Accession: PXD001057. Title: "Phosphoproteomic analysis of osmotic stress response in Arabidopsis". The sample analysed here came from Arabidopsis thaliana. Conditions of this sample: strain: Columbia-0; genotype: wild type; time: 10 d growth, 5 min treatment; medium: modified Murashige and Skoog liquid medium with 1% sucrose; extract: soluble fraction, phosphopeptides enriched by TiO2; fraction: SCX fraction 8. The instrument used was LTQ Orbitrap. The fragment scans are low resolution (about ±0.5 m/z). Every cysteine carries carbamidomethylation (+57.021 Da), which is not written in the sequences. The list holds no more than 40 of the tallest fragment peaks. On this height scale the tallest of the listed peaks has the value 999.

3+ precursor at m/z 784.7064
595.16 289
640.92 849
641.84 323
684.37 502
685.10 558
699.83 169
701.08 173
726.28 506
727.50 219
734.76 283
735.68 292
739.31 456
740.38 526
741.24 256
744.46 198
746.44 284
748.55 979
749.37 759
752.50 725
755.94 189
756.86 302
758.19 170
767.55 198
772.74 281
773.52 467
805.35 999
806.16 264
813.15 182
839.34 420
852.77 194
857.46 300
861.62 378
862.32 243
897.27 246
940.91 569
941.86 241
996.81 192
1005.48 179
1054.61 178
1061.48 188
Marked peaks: nothing assigned
Candidates, best first: no reliable match